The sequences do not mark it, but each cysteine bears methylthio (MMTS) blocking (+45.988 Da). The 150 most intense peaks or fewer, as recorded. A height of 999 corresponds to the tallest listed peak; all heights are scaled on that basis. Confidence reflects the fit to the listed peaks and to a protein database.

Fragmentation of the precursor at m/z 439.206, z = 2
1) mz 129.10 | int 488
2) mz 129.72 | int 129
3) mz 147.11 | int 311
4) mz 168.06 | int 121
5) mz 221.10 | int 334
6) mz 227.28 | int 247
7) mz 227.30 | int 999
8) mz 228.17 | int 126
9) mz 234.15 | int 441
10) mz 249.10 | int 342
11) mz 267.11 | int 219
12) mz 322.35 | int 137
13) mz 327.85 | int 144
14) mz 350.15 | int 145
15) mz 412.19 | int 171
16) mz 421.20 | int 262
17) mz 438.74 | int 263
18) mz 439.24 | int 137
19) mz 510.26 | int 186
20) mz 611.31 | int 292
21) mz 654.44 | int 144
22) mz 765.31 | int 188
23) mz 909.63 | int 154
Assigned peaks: 147.11 (y1+ +K), 234.15 (y2+ +S), 510.26 (y4+ +FE), 611.31 (y5+ +T), 267.11 (b2+ +EH), 129.10 (y1-H2O+), 249.10 (b2-H2O+), 350.15 (b3-H2O+)
Proposed peptide: EHTFESK
How sure: 0.98
Mods: none | Molecular formula: C38H56N10O14 | Bonds covered: 4 of 6 | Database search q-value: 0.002 | Observed mass: 876.397 Da

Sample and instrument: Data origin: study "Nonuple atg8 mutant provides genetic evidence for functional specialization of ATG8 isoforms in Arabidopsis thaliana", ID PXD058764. The specimen is from Arabidopsis thaliana. Experimental condition: strain: Col-0; material: seedlings, 7-day-old; extract: streptavidin pull-down of biotinylated proteins, on-bead trypsin digest. The sample was digested using trypsin. Instrument: Orbitrap Exploris 480; fragmentation: HCD.